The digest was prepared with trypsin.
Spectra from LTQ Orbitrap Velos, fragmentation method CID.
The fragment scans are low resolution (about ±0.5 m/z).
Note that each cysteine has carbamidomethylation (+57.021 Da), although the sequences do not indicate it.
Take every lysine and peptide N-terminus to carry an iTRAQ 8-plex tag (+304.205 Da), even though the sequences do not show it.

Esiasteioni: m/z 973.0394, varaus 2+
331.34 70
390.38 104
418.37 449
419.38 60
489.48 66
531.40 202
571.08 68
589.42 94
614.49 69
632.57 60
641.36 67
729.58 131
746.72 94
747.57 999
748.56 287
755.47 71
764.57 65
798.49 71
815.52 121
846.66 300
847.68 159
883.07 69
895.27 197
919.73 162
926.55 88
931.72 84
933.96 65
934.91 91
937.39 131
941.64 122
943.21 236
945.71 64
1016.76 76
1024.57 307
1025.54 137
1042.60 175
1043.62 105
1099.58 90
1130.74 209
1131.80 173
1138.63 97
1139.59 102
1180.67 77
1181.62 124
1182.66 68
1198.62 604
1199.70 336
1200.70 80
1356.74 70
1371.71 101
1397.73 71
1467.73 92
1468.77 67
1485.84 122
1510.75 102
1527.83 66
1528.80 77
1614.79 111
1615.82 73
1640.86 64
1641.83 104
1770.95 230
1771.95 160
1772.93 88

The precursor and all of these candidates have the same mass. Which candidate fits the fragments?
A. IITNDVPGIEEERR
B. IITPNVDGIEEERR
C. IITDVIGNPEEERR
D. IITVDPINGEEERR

It's C: IITDVIGNPEEERR. Matched b and y ions stand at 13 for A, 12 for B, 18 for C and 14 for D.

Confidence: confident
Assigned peaks: [(331.34, "y2"), (390.38, "a1"), (418.37, "b1"), (419.38, "b1 13C"), (531.40, "b2"), (589.42, "y4"), (614.49, "b3-H2O"), (632.57, "b3"), (729.58, "b4-H2O"), (747.57, "b4"), (748.56, "b4 13C"), (755.47, "y13-H2O 2+"), (764.57, "y13 2+"), (798.49, "y6-NH3"), (815.52, "y6"), (846.66, "b5"), (847.68, "b5 13C"), (931.72, "a6"), (941.64, "b6-H2O"), (1016.76, "b7"), (1099.58, "y9"), (1130.74, "b8"), (1131.80, "b8 13C"), (1180.67, "y10-H2O"), (1181.62, "y10-NH3"), (1182.66, "y10-NH3 13C"), (1198.62, "y10"), (1199.70, "y10 13C"), (1356.74, "b10"), (1397.73, "y12-NH3"), (1485.84, "b11"), (1510.75, "y13-NH3"), (1527.83, "y13"), (1528.80, "y13 13C"), (1614.79, "b12"), (1615.82, "b12 13C"), (1770.95, "b13"), (1771.95, "b13 13C")]